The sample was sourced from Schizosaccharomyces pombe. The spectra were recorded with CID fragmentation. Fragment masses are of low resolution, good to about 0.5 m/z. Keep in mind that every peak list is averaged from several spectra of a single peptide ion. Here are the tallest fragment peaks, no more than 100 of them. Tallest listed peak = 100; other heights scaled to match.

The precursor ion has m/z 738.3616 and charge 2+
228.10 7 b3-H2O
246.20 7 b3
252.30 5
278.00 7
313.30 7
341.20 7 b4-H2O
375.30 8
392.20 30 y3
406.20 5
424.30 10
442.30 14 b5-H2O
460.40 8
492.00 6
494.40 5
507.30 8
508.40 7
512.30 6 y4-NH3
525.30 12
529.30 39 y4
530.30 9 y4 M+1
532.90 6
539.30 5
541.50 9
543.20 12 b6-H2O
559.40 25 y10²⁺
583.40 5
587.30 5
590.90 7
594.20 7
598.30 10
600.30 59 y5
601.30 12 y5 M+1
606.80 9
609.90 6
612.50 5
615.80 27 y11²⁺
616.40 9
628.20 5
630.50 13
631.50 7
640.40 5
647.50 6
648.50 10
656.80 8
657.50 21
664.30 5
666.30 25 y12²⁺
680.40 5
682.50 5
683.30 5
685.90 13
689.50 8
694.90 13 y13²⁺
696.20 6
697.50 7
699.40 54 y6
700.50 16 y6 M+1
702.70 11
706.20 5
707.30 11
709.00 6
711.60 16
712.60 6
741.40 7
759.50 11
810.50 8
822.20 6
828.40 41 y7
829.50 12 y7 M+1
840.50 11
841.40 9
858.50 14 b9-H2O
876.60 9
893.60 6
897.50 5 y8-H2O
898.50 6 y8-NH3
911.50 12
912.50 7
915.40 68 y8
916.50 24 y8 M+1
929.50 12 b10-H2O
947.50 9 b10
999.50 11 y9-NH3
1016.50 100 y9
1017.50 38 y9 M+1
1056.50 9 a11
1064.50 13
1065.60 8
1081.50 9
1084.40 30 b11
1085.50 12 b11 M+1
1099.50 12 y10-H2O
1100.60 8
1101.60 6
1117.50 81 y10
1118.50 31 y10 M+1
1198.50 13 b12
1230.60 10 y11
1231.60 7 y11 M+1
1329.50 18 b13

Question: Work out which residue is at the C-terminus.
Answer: Residue: lysine (K).

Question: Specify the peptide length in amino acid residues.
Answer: Residue count: 14.

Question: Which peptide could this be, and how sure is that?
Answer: SGTLTTSEVAHNMK
Confidence in the match: confident
Lower-ranked matches: none found

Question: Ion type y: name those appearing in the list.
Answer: y3, y4, y5, y6, y7, y8, y9, y10, y11, y12 and y13.

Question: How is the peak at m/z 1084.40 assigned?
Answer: m/z 1084.40: b11, the first 11 residues (SGTLTTSEVAH), charge 1+.

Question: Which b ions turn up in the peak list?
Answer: b3, b10, b11, b12 and b13.